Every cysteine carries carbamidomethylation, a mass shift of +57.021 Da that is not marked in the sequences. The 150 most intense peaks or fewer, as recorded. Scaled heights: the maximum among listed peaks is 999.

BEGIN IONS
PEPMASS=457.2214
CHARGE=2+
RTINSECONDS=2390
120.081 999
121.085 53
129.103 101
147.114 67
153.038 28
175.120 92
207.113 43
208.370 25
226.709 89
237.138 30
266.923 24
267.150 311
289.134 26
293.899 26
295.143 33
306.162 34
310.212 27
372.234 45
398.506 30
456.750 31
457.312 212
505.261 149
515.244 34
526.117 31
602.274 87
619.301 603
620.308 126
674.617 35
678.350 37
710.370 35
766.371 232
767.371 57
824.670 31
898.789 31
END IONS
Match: FFNAQMR, probability 0.99
Formula: C41H60N12O10S | Backbone bonds with an ion: 5 of 6 | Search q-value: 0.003 | Protein: Splicing factor U2AF 65 kDa subunit (U2AF2, P26368) | Protein's organism: Homo sapiens | Observed mass: 912.428 Da | Stretches of unproven order: A4-Q5
Peak identities: 120.081 imm(F) | 121.085 imm(F) M+1 | 175.120 y1 | 267.150 a2 | 289.134 y2-NH3 | 295.143 b2 | 306.162 y2 | 505.261 y4 | 602.274 y5-NH3 | 619.301 y5 | 620.308 y5 M+1 | 766.371 y6 | 767.371 y6 M+1

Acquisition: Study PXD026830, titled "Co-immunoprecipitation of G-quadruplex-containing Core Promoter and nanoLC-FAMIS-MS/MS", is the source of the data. Species of origin: Homo sapiens. The study asks how G-quadruplex structures in core promoter DNA influence transcription by identifying nuclear proteins that bind a biotin-labeled G4-forming core promoter DNA. Pull-downs with HEK293T nuclear extract were done with or without the G4-stabilizing ligand TMPyP4 (20 µM). The protease here was trypsin. Note that the data were acquired on Orbitrap Exploris 480 with HCD fragmentation.